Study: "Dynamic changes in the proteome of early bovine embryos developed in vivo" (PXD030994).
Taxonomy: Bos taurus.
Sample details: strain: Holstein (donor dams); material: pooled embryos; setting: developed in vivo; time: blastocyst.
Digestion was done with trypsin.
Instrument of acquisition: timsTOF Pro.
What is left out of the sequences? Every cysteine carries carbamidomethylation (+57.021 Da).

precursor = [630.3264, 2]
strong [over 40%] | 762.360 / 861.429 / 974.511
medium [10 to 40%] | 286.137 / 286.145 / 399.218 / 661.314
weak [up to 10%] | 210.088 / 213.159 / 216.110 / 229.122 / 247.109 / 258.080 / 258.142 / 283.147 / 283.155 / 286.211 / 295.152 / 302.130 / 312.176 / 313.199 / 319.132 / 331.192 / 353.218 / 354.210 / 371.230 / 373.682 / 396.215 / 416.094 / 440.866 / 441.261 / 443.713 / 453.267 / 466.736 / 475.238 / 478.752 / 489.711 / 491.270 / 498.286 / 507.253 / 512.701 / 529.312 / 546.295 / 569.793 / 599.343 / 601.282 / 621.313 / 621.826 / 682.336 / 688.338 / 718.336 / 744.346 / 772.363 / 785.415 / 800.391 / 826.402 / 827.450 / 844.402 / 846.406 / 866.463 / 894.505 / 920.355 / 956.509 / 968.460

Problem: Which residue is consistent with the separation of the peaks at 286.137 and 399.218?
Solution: That is a gap of 113.081, so it matches leucine or isoleucine (L/I) (residue mass 113.084).

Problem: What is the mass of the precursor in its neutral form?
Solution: 1258.638 Da; that is (m/z − 1.00728) times 2.

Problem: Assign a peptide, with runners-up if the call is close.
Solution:
  DGLLVTWYHR (99%)

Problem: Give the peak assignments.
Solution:
- int LV, 213.16
- a3, 258.14
- b3, 286.14
- y2-NH3, 295.15
- y2, 312.18
- b4, 399.22
- y3, 475.24
- y7-H2O++, 478.75
- b5, 498.29
- p-H2O++, 621.31
- y4, 661.31
- y5-H2O, 744.35
- y5, 762.36
- b7, 785.42
- y6-NH3, 844.40
- y6, 861.43
- y7-H2O, 956.51
- y7, 974.51